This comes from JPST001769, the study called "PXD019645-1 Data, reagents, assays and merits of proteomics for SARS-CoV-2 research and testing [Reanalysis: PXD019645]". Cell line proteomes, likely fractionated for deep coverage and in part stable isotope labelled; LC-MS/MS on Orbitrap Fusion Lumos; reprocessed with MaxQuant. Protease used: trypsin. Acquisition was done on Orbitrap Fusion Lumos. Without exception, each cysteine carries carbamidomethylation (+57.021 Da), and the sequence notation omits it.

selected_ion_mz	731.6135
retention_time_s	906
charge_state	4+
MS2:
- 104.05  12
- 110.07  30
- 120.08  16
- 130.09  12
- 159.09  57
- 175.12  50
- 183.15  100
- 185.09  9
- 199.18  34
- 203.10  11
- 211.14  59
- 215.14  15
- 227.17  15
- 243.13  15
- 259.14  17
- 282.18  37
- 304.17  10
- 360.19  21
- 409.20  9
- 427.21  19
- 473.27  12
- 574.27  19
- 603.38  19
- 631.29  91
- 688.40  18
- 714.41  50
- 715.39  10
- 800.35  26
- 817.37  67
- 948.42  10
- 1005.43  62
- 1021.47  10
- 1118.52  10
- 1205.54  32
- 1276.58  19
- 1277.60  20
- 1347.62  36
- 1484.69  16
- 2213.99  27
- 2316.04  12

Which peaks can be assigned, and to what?
m/z 175.12: y(1)
m/z 427.21: y(3)
m/z 574.27: y(4)
m/z 631.29: y(5)
m/z 817.37: y(6)
m/z 409.20: y(6)++
m/z 948.42: y(7)
m/z 1005.43: y(8)
m/z 1118.52: y(9)
m/z 1205.54: y(10)
m/z 1276.58: y(11)
m/z 1347.62: y(12)
m/z 1484.69: y(13)
m/z 1021.47: y(18)++
m/z 2213.99: y(20)
m/z 227.17: b(2)
m/z 800.35: y(6)-NH3
m/z 199.18: a(2)
m/z 183.15: internal LP-CO
m/z 185.09: internal TT-H2O
m/z 203.10: internal TT
m/z 211.14: internal LP
m/z 282.18: internal PLA
m/z 104.05: immonium M
m/z 110.07: immonium H
m/z 120.08: immonium F
m/z 159.09: immonium W

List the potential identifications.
{"LLPLATTGDGNCLLHAASLGMWGFHDR": "99%"}

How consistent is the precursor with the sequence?
The calculated m/z is 731.6140, so the error is -0.7 ppm.

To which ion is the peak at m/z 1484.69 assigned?
m/z 1484.69 is assigned as y(13), that is, the last 13 residues (HAASLGMWGFHDR), charge 1+.

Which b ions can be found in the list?
b2.